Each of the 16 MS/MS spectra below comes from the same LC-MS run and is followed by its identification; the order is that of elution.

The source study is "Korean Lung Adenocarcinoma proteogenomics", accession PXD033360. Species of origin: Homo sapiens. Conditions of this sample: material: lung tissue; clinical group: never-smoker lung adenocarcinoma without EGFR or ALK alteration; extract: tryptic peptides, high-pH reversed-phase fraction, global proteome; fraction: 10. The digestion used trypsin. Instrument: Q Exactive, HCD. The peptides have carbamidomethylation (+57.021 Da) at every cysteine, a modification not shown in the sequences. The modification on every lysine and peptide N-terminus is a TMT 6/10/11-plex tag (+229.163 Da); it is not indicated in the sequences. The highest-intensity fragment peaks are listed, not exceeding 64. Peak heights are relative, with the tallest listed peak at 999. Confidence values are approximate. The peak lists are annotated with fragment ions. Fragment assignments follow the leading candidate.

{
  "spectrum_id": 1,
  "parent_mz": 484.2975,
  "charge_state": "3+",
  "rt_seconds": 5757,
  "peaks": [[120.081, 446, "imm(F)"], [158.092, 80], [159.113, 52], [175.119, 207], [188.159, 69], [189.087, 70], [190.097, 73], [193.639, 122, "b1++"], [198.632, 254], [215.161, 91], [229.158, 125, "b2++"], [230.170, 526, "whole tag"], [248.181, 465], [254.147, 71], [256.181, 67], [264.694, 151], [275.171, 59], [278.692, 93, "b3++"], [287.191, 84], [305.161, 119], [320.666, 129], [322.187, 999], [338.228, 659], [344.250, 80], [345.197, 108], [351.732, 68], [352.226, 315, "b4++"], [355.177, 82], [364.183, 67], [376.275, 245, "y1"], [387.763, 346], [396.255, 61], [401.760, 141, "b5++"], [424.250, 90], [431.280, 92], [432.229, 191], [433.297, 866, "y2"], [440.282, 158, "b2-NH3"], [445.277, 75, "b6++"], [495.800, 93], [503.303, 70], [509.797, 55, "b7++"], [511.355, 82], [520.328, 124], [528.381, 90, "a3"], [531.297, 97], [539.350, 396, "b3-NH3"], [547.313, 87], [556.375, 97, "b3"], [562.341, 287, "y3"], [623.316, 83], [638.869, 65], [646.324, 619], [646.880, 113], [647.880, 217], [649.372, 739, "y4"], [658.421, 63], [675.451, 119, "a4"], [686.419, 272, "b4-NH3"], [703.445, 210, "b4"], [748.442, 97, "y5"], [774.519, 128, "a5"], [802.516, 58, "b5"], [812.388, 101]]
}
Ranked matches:
1. RAVFVSEGK - 99%
Mods: only the fixed ones
Molecular formula: C60[13C]8H113N15[15N]2O17
Mass error: -0.2 ppm
Backbone bonds with an ion: 8 of 8
From protein: Coronin-1A (CORO1A, P31146)
Peptide ends: one end was not made by the enzyme

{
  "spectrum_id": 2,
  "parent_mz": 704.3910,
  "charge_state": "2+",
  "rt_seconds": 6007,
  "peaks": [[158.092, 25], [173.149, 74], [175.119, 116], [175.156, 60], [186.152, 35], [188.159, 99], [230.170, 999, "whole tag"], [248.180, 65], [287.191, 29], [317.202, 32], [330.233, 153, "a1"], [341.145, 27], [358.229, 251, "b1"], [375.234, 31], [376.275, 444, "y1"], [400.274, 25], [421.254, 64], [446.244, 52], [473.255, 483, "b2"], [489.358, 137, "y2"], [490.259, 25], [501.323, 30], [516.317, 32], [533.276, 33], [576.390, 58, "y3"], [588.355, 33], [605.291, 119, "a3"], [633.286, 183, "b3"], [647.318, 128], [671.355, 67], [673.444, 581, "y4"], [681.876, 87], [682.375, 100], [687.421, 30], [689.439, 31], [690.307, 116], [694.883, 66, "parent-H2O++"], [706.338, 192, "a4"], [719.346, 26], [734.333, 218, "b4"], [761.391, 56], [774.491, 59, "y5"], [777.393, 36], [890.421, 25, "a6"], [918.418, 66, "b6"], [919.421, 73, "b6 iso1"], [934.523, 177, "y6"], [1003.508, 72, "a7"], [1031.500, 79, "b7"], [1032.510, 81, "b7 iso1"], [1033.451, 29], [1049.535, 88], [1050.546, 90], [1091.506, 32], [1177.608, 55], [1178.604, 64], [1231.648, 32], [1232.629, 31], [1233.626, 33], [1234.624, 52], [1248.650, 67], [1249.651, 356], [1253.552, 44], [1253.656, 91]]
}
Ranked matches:
1. QDCTPSLK at M+1 - 99%
Mods: only the fixed ones
Molecular formula: C54[13C]8H105N13[15N]2O19S
Backbone bonds with an ion: 7 of 7
From protein: Low density lipoprotein receptor adapter protein 1 (LDLRAP1, Q5SW96)

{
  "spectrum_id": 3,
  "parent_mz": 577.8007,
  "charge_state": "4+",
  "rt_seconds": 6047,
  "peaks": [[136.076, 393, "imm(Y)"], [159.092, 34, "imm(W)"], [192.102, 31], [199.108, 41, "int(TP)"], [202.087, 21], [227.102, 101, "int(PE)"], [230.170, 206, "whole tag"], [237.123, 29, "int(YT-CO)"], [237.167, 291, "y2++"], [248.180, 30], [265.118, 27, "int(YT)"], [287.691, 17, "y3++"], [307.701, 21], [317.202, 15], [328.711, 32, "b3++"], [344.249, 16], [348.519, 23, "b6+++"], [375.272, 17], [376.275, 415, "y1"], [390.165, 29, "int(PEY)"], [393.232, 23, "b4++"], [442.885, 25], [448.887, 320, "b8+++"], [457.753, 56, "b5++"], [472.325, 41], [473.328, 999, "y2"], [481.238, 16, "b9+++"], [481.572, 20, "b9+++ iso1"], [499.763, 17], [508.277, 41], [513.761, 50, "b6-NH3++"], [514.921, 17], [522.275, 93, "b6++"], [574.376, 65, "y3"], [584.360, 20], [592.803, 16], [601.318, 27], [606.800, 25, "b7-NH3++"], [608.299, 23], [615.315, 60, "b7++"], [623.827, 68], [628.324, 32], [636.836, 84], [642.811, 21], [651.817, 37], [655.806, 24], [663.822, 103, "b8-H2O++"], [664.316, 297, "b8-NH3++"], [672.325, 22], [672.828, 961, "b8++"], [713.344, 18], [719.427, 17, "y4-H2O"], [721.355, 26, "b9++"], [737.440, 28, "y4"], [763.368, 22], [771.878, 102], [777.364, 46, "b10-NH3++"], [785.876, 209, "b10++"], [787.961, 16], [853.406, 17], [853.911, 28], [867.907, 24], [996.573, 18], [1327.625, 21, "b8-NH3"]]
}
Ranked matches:
1. RNREEEWDPEYTPK at M+1 - 99%
Mods: only the fixed ones
Molecular formula: C96[13C]8H157N25[15N]2O32
Backbone bonds with an ion: 11 of 13
From protein: Thyroid hormone receptor-associated protein 3 (THRAP3, Q9Y2W1)

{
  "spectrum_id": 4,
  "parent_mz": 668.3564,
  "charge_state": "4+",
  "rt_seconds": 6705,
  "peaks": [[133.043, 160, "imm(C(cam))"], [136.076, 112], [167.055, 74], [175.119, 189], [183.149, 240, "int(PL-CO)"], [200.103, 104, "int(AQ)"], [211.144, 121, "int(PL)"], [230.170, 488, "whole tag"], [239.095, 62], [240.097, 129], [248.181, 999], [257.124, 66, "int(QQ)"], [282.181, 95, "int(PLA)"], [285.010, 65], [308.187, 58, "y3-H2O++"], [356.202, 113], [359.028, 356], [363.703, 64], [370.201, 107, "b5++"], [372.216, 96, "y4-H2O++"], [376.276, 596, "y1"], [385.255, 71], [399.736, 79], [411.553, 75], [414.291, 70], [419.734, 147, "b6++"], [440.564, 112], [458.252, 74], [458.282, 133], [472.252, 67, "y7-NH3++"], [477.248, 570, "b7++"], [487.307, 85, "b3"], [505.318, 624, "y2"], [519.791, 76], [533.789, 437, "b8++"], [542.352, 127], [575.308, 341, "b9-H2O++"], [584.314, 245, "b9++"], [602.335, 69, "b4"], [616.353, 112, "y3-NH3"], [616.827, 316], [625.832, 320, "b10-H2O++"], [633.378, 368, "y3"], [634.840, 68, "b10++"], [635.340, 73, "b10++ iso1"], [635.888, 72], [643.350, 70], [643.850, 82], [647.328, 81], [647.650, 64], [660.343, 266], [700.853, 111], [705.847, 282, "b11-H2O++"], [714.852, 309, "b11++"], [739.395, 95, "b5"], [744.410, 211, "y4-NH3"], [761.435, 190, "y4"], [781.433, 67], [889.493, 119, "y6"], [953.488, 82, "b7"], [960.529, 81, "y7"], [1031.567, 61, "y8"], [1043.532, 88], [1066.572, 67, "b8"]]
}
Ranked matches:
1. VTGDHVDLTTCPLAAGAQQEK at M+1 - 99%
Mods: only the fixed ones
Molecular formula: C108[13C]8H191N29[15N]2O38S
Backbone bonds with an ion: 16 of 20
From protein: Cystatin-M (CST6, Q15828)

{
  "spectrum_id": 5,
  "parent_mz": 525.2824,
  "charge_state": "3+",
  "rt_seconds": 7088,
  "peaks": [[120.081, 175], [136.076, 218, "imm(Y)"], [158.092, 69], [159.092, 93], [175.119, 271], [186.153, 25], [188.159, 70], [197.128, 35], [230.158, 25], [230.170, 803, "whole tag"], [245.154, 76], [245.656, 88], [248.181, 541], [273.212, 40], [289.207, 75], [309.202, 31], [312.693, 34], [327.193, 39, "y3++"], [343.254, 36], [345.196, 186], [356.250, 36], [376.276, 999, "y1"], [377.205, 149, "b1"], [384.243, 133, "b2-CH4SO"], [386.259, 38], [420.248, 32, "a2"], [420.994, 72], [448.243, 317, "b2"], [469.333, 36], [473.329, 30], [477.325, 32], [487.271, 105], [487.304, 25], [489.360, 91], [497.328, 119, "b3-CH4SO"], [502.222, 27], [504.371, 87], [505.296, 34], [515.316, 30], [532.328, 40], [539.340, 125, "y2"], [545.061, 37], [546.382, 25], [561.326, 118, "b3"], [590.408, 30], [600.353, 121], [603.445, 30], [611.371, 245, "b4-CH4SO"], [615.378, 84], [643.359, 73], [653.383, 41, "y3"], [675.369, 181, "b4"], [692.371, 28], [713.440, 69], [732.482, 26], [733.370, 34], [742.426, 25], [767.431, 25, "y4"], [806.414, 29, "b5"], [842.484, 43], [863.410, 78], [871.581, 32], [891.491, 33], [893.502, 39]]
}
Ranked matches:
1. M(ox)ALNMNNYK at M+1 - 99%
Mods: oxidation on M1
Molecular formula: C62[13C]8H115N15[15N]2O19S2
Backbone bonds with an ion: 8 of 8
From protein: Isoform 2 of Nebulette (NEBL, O76041-2)

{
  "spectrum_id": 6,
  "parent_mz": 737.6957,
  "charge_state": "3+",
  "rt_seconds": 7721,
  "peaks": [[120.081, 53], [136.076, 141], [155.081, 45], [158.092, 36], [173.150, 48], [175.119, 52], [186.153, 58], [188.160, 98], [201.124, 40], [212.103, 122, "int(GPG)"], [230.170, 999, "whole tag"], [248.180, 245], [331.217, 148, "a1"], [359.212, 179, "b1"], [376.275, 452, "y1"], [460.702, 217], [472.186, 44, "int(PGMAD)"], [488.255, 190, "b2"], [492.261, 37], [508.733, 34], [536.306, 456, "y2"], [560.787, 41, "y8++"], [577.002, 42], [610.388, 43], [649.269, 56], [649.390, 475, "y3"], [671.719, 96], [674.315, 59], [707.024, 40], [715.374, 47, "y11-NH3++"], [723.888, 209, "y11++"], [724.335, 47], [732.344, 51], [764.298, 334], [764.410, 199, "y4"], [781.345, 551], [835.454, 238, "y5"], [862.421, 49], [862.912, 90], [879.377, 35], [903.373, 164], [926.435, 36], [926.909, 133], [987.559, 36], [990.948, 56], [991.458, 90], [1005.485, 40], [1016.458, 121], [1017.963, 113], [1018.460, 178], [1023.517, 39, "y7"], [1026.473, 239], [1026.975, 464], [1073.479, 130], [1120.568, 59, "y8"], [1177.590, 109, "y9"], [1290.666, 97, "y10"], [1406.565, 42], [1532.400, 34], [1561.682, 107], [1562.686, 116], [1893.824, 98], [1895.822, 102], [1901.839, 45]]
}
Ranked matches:
1. EECDRLGPGMADICK at M+2 - 90%
Mods: only the fixed ones
Molecular formula: C85[13C]8H155N23[15N]2O30S3
Backbone bonds with an ion: 12 of 14
From protein: Prosaposin (PSAP, P07602)

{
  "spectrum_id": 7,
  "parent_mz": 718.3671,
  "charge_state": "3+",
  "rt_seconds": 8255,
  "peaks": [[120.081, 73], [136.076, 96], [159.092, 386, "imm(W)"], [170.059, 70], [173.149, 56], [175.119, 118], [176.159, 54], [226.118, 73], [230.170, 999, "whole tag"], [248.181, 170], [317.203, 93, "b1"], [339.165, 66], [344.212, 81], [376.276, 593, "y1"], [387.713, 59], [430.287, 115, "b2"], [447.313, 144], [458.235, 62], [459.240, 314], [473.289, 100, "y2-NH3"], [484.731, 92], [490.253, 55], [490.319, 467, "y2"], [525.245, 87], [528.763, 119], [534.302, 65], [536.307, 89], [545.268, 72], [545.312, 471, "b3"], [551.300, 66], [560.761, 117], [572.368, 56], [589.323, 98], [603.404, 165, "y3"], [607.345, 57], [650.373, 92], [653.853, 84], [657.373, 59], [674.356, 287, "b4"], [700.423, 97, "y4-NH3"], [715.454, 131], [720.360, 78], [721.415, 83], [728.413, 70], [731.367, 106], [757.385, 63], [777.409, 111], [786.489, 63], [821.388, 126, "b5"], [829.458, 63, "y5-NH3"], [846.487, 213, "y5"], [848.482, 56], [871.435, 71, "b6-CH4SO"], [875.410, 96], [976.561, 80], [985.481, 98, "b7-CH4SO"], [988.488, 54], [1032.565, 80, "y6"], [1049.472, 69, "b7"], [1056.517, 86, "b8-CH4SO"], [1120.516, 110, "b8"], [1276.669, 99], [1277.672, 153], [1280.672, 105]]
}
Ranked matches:
1. SIDEM(ox)NNAWENLNK at M+1 - 99%
Mods: oxidation on M5
Molecular formula: C86[13C]8H148N22[15N]2O31S
Backbone bonds with an ion: 11 of 13
From protein: Microtubule-actin cross-linking factor 1, isoforms 6/7 (MACF1, O94854)

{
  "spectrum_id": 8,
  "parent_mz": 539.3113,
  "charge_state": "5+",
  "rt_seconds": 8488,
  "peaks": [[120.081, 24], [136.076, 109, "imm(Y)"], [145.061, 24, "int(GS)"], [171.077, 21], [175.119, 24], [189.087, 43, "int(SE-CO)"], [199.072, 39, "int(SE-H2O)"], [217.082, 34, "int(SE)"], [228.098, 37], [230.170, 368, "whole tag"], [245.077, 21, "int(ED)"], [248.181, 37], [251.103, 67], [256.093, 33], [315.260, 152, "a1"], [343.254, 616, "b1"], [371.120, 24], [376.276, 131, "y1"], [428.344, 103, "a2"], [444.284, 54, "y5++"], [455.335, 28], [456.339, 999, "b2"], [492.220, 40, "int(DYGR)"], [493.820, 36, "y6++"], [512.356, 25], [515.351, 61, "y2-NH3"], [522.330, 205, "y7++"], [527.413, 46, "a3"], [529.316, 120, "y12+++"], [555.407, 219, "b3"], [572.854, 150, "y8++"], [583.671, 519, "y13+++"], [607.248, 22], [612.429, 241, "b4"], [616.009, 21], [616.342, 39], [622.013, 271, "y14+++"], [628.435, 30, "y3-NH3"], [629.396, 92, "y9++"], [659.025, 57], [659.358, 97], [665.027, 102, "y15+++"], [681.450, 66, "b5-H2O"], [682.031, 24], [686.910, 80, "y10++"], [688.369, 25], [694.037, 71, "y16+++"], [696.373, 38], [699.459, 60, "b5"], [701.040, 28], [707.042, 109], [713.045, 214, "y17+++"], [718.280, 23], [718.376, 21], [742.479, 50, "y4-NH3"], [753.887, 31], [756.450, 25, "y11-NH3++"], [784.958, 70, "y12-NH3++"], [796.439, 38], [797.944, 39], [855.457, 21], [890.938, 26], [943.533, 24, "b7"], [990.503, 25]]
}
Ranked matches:
1. LLVGSEDYGRDLTGVQNLRK at M+1 - 99%
Mods: only the fixed ones
Molecular formula: C112[13C]8H201N31[15N]2O36
Backbone bonds with an ion: 15 of 19
From protein: Spectrin alpha chain, non-erythrocytic 1 (SPTAN1, Q13813)

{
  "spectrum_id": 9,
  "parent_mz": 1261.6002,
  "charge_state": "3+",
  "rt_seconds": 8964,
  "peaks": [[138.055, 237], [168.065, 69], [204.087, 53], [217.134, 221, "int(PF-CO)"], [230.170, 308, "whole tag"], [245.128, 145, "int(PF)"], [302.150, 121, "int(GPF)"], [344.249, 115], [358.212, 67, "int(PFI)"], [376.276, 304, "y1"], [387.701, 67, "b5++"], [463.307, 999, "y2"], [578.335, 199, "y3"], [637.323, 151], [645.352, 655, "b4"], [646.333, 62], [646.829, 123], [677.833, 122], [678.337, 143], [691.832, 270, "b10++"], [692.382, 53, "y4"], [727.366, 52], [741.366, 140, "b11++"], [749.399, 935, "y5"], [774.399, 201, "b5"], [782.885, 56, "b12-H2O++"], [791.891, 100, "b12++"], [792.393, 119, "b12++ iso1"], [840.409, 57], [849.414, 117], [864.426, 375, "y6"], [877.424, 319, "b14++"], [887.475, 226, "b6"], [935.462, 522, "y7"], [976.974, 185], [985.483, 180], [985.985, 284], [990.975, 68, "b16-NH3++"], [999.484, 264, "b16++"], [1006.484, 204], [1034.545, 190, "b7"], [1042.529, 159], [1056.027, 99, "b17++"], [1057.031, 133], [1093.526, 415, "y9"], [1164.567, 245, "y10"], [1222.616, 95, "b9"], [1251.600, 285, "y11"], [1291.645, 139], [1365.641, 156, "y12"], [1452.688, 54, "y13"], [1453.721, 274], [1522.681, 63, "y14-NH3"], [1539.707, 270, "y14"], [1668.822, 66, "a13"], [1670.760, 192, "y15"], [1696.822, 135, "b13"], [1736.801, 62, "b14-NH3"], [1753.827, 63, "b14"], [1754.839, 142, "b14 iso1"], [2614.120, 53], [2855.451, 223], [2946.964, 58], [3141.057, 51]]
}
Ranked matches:
1. RGSDELFSTCVTNGPFIMSSNSASAAN(deam)GNDSK at M+2 - 90%
Mods: deamidation on N27
Molecular formula: C151[13C]8H252N42[15N]2O58S2
Backbone bonds with an ion: 25 of 31
From protein: Polypyrimidine tract-binding protein 1 (PTBP1, P26599)

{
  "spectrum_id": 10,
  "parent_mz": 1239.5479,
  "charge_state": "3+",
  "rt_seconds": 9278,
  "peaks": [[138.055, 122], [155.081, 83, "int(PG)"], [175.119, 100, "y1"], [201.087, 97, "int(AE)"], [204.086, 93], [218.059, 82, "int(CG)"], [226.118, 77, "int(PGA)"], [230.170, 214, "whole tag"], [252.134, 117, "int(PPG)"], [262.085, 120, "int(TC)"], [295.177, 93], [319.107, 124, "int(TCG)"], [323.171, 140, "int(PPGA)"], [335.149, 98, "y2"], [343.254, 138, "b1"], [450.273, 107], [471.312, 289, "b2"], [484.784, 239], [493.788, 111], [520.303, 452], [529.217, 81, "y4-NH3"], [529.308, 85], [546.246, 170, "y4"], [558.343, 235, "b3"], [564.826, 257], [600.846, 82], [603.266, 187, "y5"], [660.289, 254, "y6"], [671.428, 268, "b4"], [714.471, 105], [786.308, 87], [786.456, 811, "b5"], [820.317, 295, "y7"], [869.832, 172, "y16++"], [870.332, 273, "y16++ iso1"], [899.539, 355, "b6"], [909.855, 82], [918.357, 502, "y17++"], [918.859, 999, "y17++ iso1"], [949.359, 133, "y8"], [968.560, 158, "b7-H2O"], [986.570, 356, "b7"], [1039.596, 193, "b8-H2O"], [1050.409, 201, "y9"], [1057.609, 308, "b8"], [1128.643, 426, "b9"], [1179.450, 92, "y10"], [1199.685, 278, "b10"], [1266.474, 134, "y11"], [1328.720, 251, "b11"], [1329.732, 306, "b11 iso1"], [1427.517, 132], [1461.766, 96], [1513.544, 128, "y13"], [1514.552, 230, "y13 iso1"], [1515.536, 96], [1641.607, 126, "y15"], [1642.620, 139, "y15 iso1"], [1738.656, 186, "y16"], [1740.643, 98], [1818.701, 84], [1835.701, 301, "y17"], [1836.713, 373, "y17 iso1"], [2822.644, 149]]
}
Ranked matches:
1. LQSLDLSAAAEMTCGTPPGASCSETECGGPNCR at M+3 - 99%
Mods: only the fixed ones
Molecular formula: C144[13C]4H242N43[15N]O57S5
Backbone bonds with an ion: 25 of 32
From protein: Laminin subunit beta-1 (LAMB1, P07942)

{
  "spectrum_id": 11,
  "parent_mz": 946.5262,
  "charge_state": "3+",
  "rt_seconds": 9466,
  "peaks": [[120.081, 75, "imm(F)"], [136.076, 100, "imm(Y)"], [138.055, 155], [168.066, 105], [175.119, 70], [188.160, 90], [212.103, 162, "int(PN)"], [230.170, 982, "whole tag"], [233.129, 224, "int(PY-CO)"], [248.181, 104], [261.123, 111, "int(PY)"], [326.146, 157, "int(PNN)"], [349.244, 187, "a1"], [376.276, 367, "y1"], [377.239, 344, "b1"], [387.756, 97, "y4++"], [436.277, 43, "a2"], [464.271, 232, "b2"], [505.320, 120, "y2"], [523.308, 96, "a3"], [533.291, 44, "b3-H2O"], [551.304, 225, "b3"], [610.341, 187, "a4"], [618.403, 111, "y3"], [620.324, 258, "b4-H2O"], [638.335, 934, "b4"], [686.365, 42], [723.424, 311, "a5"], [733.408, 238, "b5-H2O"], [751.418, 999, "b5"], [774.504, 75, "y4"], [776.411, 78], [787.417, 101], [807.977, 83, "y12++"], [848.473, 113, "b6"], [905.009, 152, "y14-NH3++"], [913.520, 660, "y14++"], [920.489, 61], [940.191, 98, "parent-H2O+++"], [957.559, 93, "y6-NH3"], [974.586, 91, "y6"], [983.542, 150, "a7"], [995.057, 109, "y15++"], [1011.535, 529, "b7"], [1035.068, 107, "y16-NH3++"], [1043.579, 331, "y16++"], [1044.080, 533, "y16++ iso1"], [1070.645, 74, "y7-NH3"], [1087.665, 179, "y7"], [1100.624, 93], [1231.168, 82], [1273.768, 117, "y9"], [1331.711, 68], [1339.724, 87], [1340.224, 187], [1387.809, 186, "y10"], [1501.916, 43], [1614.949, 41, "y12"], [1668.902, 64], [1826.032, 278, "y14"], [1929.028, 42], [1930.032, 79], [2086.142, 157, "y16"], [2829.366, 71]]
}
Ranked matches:
1. FSSSLPYPNNLNSVLAERLEK at M+1 - 99%
Mods: only the fixed ones
Molecular formula: C122[13C]8H208N30[15N]2O38
Backbone bonds with an ion: 16 of 20
From protein: Inhibitor of nuclear factor kappa-B kinase subunit beta (IKBKB, O14920)

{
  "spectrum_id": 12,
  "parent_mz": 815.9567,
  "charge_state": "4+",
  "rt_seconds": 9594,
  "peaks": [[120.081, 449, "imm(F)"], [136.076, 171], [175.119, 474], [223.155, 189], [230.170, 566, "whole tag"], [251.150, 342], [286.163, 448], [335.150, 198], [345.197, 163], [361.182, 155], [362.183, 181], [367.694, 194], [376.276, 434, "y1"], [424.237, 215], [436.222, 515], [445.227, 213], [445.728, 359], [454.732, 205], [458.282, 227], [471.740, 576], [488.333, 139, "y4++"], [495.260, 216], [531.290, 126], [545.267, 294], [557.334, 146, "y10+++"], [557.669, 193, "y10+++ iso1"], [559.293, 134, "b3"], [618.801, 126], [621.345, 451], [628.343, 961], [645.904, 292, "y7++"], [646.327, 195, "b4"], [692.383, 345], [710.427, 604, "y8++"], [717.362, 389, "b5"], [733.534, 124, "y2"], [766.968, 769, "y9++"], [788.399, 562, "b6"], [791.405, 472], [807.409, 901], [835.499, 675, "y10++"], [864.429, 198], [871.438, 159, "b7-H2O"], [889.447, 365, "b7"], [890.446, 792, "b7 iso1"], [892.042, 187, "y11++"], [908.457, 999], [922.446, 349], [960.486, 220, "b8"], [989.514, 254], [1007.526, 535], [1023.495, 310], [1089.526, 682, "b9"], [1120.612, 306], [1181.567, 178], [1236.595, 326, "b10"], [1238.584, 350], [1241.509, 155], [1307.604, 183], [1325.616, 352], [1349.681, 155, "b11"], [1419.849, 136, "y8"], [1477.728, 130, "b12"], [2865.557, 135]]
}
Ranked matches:
1. EEASAATAEFLQLHLESVEELKK at M+1 - 99%
Mods: only the fixed ones
Molecular formula: C137[13C]12H242N31[15N]3O46
Backbone bonds with an ion: 17 of 22
From protein: Syntaxin-17 (STX17, P56962)

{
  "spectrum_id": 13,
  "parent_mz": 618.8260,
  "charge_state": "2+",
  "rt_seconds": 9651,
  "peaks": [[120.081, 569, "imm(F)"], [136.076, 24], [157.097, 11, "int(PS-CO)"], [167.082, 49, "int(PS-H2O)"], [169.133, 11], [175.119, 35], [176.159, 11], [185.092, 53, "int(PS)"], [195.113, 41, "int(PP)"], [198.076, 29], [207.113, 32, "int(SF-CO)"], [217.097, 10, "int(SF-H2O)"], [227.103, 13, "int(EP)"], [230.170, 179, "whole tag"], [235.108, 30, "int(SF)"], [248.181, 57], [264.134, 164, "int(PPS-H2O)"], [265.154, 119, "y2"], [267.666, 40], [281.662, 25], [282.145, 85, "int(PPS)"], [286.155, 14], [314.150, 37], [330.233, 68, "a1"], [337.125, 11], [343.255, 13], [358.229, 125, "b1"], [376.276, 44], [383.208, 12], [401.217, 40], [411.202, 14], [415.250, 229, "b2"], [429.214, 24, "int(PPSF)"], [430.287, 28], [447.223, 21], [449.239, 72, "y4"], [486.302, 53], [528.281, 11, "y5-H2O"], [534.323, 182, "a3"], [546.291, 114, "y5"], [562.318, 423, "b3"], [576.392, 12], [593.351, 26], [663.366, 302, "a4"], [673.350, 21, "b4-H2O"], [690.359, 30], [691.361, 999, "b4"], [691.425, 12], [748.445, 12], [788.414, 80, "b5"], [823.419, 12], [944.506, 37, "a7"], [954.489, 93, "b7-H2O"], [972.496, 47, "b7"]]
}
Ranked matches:
1. QGFEPPSFV - 99%
Mods: only the fixed ones
Molecular formula: C56[13C]4H86N11[15N]O16
Mass error: -1.2 ppm
Backbone bonds with an ion: 6 of 8
Peptide ends: one end was not made by the enzyme

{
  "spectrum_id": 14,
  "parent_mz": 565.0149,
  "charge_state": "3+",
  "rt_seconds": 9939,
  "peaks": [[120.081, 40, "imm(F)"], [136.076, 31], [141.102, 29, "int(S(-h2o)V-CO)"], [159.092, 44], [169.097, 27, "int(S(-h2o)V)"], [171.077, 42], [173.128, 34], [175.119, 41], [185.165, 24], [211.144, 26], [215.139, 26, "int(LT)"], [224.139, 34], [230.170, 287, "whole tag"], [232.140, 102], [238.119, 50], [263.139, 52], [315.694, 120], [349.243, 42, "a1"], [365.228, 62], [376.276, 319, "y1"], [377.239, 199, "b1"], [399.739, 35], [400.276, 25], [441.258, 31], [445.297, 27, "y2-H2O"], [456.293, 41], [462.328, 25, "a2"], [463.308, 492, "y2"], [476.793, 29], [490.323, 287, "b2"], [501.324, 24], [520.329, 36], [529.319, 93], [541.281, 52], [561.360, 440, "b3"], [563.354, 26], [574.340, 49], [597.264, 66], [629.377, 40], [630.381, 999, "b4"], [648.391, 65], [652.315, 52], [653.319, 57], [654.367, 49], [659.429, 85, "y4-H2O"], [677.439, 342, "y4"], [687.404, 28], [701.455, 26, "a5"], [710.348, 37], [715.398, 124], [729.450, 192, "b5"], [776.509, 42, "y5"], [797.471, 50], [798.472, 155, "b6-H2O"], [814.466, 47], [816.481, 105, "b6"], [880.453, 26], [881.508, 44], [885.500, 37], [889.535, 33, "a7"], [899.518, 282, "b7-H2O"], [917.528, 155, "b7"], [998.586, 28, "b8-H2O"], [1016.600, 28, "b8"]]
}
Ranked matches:
1. FLAS(-h2o)VSTVLTSK - 85%
2. other - 15%
Mods: dehydration on S4
Molecular formula: C73[13C]8H135N15[15N]2O21
Mass error: +0.1 ppm
Backbone bonds with an ion: 10 of 11
From protein: Hemoglobin subunit alpha (HBA1, P69905)

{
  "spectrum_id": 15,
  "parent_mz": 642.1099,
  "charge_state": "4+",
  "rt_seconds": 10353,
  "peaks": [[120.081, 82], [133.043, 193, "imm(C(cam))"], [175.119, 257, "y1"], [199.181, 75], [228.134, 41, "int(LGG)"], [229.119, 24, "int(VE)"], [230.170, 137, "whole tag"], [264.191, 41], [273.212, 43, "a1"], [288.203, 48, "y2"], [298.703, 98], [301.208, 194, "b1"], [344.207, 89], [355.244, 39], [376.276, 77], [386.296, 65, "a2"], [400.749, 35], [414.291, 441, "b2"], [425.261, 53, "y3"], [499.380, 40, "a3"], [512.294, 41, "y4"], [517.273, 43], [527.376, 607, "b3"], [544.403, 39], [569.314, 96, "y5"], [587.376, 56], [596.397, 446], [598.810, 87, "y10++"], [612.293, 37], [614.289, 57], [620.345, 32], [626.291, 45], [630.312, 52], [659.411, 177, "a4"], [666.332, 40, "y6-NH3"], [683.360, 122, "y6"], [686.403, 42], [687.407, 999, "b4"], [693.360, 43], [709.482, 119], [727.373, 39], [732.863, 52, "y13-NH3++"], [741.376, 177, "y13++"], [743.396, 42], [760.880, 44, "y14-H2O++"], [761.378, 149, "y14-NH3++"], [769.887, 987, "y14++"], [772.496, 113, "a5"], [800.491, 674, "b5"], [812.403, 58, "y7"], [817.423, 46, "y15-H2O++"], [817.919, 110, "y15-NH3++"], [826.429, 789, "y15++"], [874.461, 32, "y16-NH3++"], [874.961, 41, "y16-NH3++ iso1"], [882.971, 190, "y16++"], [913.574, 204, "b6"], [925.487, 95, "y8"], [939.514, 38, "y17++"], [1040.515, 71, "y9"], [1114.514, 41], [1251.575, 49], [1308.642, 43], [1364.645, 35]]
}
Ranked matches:
1. AILCLLLGGVERDLENGSHIR at M+1 - 99%
Mods: only the fixed ones
Molecular formula: C108[13C]4H191N32[15N]O33S
Backbone bonds with an ion: 18 of 20
From protein: DNA replication licensing factor MCM3 (MCM3, P25205)

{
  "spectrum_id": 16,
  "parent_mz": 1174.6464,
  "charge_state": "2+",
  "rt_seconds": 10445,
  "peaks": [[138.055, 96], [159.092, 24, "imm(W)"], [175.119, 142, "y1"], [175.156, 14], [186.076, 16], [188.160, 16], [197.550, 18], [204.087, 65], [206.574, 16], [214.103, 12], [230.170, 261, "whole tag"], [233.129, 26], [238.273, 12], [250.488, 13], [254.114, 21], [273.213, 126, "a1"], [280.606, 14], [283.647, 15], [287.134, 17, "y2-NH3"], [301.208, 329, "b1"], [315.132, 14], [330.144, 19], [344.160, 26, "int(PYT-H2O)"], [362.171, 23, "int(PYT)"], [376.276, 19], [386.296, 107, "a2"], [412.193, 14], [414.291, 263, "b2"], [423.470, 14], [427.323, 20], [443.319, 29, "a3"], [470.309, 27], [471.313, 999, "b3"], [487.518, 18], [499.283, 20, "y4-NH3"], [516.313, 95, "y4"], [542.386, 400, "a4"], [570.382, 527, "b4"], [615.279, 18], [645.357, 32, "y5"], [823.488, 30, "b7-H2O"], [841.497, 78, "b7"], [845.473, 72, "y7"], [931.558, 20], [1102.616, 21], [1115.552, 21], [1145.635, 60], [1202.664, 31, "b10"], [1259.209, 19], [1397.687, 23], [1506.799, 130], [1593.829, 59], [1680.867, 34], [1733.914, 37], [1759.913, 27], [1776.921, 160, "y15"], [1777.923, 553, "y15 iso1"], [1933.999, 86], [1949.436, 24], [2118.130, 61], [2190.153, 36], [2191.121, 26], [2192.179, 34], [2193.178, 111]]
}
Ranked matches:
1. ALGVPSSPYTWLTVEVLER at M+2 - 99%
Mods: only the fixed ones
Molecular formula: C106[13C]4H173N24[15N]O31
Backbone bonds with an ion: 10 of 18
From protein: Spectrin alpha chain, erythrocytic 1 (SPTA1, P02549)